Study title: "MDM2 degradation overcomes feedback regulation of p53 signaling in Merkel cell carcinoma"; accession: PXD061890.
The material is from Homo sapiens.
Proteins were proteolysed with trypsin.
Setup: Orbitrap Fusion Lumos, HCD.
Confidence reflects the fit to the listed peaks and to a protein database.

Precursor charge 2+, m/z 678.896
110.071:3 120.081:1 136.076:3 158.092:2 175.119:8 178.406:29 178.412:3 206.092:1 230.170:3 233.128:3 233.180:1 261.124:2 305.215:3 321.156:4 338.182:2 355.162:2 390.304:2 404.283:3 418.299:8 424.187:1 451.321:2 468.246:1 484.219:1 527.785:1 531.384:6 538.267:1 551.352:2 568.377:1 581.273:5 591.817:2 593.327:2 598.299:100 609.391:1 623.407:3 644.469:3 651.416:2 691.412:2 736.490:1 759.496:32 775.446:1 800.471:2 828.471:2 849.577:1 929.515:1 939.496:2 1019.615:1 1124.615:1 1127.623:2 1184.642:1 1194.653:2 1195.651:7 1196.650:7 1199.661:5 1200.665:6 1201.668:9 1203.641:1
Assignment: [+304.2071]-LLLDPYYR
How sure: about even
Not ruled out: [+304.2071]-ILLDPYYR [about even]
Mass alone cannot separate the I and L versions.
Observed mass: 1355.777 Da
Explained peaks for the leading candidate: y1 +R at 175.119, y2 +Y at 338.182, y4 +PY at 598.299, y7 +LLD at 939.496, b1 +[+304.2071]-L at 418.299, b2 +L at 531.384, b3 +L at 644.469, b4 +D at 759.496, b6 +PY at 1019.615, y1-NH3 at 158.092, y2-NH3 at 321.156, y3-NH3 at 484.219, y4-NH3 at 581.273, a1 at 390.304, internal PY-CO at 233.128, internal PY at 261.124, internal PYY at 424.187, Imm-Y at 136.076, whole tag at 305.215